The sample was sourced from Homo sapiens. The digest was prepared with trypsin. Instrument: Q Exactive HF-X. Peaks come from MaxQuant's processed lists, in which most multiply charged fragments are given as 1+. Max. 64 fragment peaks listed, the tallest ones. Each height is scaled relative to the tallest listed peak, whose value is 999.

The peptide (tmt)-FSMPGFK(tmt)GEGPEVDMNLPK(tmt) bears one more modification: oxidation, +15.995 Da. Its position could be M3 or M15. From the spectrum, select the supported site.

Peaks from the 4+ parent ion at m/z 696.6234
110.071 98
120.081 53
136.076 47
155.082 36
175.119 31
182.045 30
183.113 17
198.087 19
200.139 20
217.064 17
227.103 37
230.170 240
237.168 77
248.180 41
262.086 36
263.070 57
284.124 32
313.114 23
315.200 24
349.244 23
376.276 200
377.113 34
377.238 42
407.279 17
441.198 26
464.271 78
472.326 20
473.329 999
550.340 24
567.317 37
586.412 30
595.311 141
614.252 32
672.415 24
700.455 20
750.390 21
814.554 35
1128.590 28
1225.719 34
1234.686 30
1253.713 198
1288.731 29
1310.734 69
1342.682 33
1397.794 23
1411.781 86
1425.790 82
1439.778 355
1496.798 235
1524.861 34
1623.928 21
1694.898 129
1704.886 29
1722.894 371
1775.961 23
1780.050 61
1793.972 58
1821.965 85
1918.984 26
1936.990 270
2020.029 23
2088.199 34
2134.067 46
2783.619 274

(tmt)-FSMPGFK(tmt)GEGPEVDM(ox)NLPK(tmt), modified at M15. Looking at b9+ at 1439.778, b12+ at 1722.894 and b14+ at 1936.990, the match is with M15, not with M3.

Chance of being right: 99%
Assigned peaks: y1+ 376.276 | y2+ 473.329 | y2++ 237.168 | y3+ 586.412 | y4+ 700.455 | b1+ 377.238 | b2+ 464.271 | b3+ 595.311 | b7+ 1253.713 | b8+ 1310.734 | b9+ 1439.778 | b10+ 1496.798 | b12+ 1722.894 | b13+ 1821.965 | b14+ 1936.990 | b12-H2O+ 1704.886 | b14-H2O+ 1918.984 | b15-CH4SO+ 2020.029 | b16-CH4SO+ 2134.067 | a1+ 349.244 | a3+ 567.317 | a7+ 1225.719 | a9+ 1411.781 | a12+ 1694.898 | a13+ 1793.972 | internal PG 155.082 | internal PE 227.103 | internal M(ox)N 262.086 | internal DM(ox) 263.070 | internal EGP 284.124 | internal DM(ox)N 377.113 | internal PEVD 441.198 | immonium F 120.081 | tag ion 230.170